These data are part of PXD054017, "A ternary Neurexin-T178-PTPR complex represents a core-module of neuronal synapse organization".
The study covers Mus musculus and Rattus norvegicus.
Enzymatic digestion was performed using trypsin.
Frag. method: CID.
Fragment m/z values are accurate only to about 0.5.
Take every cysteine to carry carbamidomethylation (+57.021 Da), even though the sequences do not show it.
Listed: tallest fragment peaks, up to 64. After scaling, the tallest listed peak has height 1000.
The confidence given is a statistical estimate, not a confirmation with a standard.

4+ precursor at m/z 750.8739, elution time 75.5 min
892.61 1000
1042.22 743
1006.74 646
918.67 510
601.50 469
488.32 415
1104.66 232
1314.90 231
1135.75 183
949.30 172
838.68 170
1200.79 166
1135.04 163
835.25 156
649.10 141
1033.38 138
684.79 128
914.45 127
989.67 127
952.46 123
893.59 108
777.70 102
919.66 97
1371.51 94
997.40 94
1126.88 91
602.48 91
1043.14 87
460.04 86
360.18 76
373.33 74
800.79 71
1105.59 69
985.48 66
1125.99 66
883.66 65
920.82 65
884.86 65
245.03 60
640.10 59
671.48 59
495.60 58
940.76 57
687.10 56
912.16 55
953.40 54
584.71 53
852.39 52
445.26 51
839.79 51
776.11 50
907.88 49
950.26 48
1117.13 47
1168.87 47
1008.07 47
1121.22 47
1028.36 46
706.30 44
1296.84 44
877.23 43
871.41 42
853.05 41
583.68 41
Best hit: LEEASLLHQFQADADDIDAWMLDILK [confident, 99%]
Modifications: none
Elemental formula: C134H206N32O44S
Intensity explained: 71%
Bond coverage: 13 of 25
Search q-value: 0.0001
Residues whose order the peaks leave open: L1-Q11, D13-A14, L25-K26
Annotation:
m/z 373.33: y3
m/z 488.32: y4
m/z 601.50: y5
m/z 918.67: y7
m/z 460.04: y7(2+)
m/z 989.67: y8
m/z 495.60: y8(2+)
m/z 1104.66: y9
m/z 853.05: y15(2+)
m/z 1296.84: b11
m/z 649.10: b11(2+)
m/z 684.79: b12(2+)
m/z 777.70: b14(2+)
m/z 835.25: b15(2+)
m/z 892.61: b16(2+)
m/z 949.30: b17(2+)
m/z 1006.74: b18(2+)
m/z 1042.22: b19(2+)
m/z 1135.04: b20(2+)
m/z 1200.79: b21(2+)
m/z 1314.90: b23(2+)
m/z 1371.51: b24(2+)
m/z 883.66: b16-H2O(2+)
m/z 1033.38: b19-H2O(2+) or b19-NH3(2+)
m/z 602.48: y5+i
m/z 919.66: y7+i
m/z 1105.59: y9+i